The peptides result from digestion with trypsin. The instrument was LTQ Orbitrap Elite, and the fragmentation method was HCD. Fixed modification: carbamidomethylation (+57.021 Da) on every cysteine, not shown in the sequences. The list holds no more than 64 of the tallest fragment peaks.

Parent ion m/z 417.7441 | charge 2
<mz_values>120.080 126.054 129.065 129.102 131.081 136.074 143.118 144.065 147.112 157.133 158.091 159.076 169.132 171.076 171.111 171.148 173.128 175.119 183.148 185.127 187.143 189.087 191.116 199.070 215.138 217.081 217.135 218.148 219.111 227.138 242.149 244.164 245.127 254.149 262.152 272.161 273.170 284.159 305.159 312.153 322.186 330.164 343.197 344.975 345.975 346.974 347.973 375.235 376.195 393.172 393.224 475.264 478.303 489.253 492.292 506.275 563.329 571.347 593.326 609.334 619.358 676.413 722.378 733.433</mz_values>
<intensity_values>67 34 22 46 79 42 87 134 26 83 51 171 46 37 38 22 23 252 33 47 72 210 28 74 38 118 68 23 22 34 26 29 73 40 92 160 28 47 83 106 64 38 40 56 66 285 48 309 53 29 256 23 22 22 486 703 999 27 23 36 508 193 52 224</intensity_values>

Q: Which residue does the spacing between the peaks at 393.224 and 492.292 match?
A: The match is valine (V): gap 99.068, residue mass 99.068.

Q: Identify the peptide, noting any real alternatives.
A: TGLAVAFR (0.99)

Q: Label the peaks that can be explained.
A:
- 120.08: immonium F
- 131.08: a2+
- 143.12: int(GL-CO)
- 157.13: int(LA-CO)
- 158.09: y1-NH3+
- 159.08: b2+
- 171.11: int(GL)
- 175.12: y1+
- 185.13: int(LA)
- 191.12: int(AF-CO)
- 219.11: int(AF)
- 242.15: int(GLA)
- 244.16: a3+
- 254.15: b3-H2O+
- 272.16: b3+
- 305.16: y2-NH3+
- 322.19: y2+
- 343.20: b4+
- 376.20: y3-NH3+
- 393.22: y3+
- 475.26: y4-NH3+
- 492.29: y4+
- 563.33: y5+
- 676.41: y6+
- 733.43: y7+

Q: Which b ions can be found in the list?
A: b2, b3 and b4.

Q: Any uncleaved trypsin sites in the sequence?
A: There are none.

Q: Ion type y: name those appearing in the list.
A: y1, y2, y3, y4, y5, y6 and y7.